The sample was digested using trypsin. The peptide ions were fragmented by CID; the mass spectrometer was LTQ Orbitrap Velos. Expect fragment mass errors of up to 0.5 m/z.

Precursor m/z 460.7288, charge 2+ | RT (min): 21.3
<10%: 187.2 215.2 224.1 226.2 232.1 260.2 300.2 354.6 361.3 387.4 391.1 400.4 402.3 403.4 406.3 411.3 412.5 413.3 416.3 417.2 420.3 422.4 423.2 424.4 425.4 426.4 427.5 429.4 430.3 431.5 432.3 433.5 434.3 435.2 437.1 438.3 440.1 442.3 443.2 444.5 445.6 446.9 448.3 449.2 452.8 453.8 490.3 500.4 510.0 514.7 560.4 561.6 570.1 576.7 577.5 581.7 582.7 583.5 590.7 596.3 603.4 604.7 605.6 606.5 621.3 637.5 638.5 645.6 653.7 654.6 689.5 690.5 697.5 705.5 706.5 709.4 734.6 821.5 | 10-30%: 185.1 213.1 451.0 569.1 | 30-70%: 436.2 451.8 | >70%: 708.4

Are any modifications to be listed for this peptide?
No modifications to list.

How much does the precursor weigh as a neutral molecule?
In daltons, 919.443, from (m/z − 1.00728) × 2.

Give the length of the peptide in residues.
A total of 8 residues.

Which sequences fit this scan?
VISMEEGR [firm]

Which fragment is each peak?
m/z 361.3: y_3
m/z 490.3: y_4
m/z 621.3: y_5
m/z 708.4: y_6
m/z 213.1: b_2
m/z 300.2: b_3
m/z 560.4: b_5
m/z 413.3: b_4-18
m/z 185.1: a_2
m/z 451.8: prec-18^2+
m/z 709.4: y_6 isotope